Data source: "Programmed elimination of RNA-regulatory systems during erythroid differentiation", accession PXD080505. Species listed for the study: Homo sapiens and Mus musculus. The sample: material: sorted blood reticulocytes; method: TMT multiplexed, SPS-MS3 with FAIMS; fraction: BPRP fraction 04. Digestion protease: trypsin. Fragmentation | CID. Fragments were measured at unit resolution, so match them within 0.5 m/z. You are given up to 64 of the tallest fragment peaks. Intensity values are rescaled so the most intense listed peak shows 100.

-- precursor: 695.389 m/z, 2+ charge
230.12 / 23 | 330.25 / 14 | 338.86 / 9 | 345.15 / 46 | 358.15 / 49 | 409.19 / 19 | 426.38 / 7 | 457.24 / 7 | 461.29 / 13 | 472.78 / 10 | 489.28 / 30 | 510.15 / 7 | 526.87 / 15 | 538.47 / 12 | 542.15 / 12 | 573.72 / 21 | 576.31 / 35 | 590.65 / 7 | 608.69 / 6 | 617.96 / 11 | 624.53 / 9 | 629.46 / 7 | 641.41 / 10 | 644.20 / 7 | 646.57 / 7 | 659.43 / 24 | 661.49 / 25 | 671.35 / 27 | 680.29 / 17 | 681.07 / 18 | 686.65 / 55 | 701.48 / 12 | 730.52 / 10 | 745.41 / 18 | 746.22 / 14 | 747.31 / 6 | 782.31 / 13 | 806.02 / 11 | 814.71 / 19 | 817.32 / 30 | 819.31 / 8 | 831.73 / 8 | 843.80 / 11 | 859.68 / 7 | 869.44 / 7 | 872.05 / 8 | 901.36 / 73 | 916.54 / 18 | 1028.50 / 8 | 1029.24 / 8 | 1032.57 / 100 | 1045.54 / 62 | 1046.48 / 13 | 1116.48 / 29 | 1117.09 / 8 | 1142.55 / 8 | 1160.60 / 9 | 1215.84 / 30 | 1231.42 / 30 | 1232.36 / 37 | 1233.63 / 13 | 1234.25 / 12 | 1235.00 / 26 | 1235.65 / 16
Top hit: [TMT6plex]-QMSLGAVEAVR
Confidence: very strong, 99%
Modifications: a TMT 6/10/11-plex tag on the N-terminus; Elemental formula: C56[13C]4H105N16[15N]O18S; Calculated mass: 1388.7649 Da; Intensity explained: 57%; From protein: Mitochondrial glutathione transporter SLC25A39 (Slc25a39, Q9D8K8); Position in protein: 284-294; Taxon: Mus musculus; Neutral mass: 1388.763 Da
Marked peaks:
230.12 / 23 <n/a> | 330.25 / 14 <a1> | 338.86 / 9 <n/a> | 345.15 / 46 <y3> | 358.15 / 49 <b1> | 409.19 / 19 <n/a> | 426.38 / 7 <n/a> | 457.24 / 7 <y4-NH3> | 461.29 / 13 <a2> | 472.78 / 10 <n/a> | 489.28 / 30 <b2> | 510.15 / 7 <n/a> | 526.87 / 15 <n/a> | 538.47 / 12 <n/a> | 542.15 / 12 <n/a> | 573.72 / 21 <n/a> | 576.31 / 35 <b3> | 590.65 / 7 <n/a> | 608.69 / 6 <n/a> | 617.96 / 11 <n/a> | 624.53 / 9 <n/a> | 629.46 / 7 <n/a> | 641.41 / 10 <n/a> | 644.20 / 7 <y6> | 646.57 / 7 <n/a> | 659.43 / 24 <n/a> | 661.49 / 25 <a4> | 671.35 / 27 <b4-H2O> | 680.29 / 17 <n/a> | 681.07 / 18 <n/a> | 686.65 / 55 <p-H2O++> | 701.48 / 12 <y7> | 730.52 / 10 <n/a> | 745.41 / 18 <n/a> | 746.22 / 14 <n/a> | 747.31 / 6 <n/a> | 782.31 / 13 <n/a> | 806.02 / 11 <n/a> | 814.71 / 19 <y8> | 817.32 / 30 <b6> | 819.31 / 8 <n/a> | 831.73 / 8 <n/a> | 843.80 / 11 <n/a> | 859.68 / 7 <n/a> | 869.44 / 7 <n/a> | 872.05 / 8 <n/a> | 901.36 / 73 <y9> | 916.54 / 18 <b7> | 1028.50 / 8 <b8-NH3> | 1029.24 / 8 <n/a> | 1032.57 / 100 <y10> | 1045.54 / 62 <b8> | 1046.48 / 13 <b8 iso1> | 1116.48 / 29 <b9> | 1117.09 / 8 <n/a> | 1142.55 / 8 <n/a> | 1160.60 / 9 <n/a> | 1215.84 / 30 <b10> | 1231.42 / 30 <n/a> | 1232.36 / 37 <n/a> | 1233.63 / 13 <n/a> | 1234.25 / 12 <n/a> | 1235.00 / 26 <n/a> | 1235.65 / 16 <n/a>